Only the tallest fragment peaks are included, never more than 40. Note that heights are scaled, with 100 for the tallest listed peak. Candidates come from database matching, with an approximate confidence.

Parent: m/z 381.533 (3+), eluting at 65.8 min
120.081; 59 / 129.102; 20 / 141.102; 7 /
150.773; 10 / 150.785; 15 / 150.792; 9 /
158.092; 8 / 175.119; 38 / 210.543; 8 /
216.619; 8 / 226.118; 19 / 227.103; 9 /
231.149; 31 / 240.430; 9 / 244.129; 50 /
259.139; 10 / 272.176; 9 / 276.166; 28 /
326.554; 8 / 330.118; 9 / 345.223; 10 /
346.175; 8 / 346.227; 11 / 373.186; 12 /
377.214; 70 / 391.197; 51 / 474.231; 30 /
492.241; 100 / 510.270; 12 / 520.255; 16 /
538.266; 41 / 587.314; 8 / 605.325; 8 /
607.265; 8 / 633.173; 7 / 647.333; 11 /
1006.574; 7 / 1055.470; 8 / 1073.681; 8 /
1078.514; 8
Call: KDFFLDTTR
P(correct): 99%
Modifications: none; Calculated mass: 1141.5768 Da; Explained intensity: 71%; Bonds covered: 7 of 8; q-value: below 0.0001; Taxon: Chlamydomonas reinhardtii; Order not shown by the fragments: K1-D2
Matched peaks:
* 120.081 = imm(F)
* 158.092 = y1-NH3+
* 175.119 = y1+
* 226.118 = b2-H2O+
* 227.103 = b2-NH3+
* 244.129 = b2+
* 259.139 = y2-NH3+
* 276.166 = y2+
* 373.186 = b3-H2O+
* 377.214 = y3+
* 391.197 = b3+
* 474.231 = y4-H2O+
* 492.241 = y4+
* 510.270 = a4+
* 520.255 = b4-H2O+
* 538.266 = b4+
* 587.314 = y5-H2O+
* 605.325 = y5+

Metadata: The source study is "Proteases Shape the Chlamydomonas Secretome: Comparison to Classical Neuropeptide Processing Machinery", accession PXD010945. The sample is from Chlamydomonas reinhardtii. The sample: material: soluble secretome of mating gametes; extract: SDS-PAGE gel slice, tryptic digest. The digesting enzyme was trypsin. The mass spectrometer used for acquisition was Orbitrap Fusion.